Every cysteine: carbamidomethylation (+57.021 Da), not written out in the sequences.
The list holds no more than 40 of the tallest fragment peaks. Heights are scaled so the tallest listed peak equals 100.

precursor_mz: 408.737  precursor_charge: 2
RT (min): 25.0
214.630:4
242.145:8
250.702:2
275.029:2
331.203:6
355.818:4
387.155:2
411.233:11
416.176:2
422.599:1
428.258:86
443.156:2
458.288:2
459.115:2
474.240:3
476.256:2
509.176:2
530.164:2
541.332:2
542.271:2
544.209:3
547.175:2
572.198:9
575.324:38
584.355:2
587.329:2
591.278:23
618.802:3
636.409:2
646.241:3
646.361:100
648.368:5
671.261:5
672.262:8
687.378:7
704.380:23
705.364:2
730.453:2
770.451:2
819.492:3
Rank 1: GLAFPVGR
Confidence: very strong, 98%
Chemical formula: C38H61N11O9; Species: Periconia digitata; Precursor neutral mass: 815.459 Da; Termini: one end was not made by the enzyme; Stretches of unproven order: G1-L2, V6-R8
Peak labels:
y3	331.203
y4	428.258
y5	575.324
y6	646.361
y4-NH3	411.233

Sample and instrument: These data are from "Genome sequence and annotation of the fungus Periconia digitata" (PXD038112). The sample was sourced from Periconia digitata. Mycelium ground in liquid nitrogen, sequential Tris/NaCl/urea/guanidine extraction, reduction, alkylation, trypsin digestion, C18 cleanup; nanoUHPLC timsTOF Pro PASEF DDA, Aurora C18 column, 57 min gradient. Recorded for this sample: strain: Y3 (CNCM I-4278); material: mycelium. Protein digestion was performed with trypsin. Instrument | timsTOF Pro.